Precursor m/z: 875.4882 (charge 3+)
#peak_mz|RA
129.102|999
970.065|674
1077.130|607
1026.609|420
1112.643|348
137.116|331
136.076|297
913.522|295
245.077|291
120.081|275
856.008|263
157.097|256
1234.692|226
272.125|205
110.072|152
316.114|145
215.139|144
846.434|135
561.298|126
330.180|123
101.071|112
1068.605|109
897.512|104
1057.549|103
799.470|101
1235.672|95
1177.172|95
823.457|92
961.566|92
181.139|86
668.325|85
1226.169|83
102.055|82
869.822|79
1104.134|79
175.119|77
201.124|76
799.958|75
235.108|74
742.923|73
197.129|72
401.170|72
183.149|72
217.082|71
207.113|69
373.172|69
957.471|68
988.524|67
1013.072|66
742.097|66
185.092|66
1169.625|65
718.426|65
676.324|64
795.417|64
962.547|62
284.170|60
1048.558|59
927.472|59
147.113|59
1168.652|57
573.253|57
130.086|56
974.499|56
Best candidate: GVDEATIIDILTKRNNAQRQQIK
Posterior probability: 0.99
Other candidates: none found
Mods: none
Molecular formula: C111H194N36O37
Share of listed intensity explained: 64%
Bond coverage: 11 of 22
Species: Homo sapiens
Measured neutral mass: 2623.443 Da
Order taken from the database: G1-V2, T12-I22
Identified fragments: 101.071 is immonium Q, 102.055 is immonium E, 129.102 is a2, 130.086 is y1-NH3, 147.113 is y1, 157.097 is b2, 197.129 is internal TI-H2O, 215.139 is internal TI, 217.082 is internal DE-CO, 245.077 is internal DE, 272.125 is b3, 316.114 is internal DEA, 373.172 is a4, 401.170 is b4, 573.253 is b6, 668.325 is b7-H2O, 742.923 is y12++, 799.470 is y13++, 823.457 is y21+++, 856.008 is y14++, 913.522 is y15++, 970.065 is y16++, 1026.609 is y17++, 1077.130 is y18++, 1104.134 is y19-NH3++, 1112.643 is y19++, 1168.652 is y20-NH3++, 1177.172 is y20++, 1226.169 is y21-NH3++, 1234.692 is y21++

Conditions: Organism: Homo sapiens. Experimental condition: material: cell lysate; method: SILAC, Q Exactive; silac pair: MCF-10A vs MCF-7. Protease used: trypsin. Fragmentation by HCD.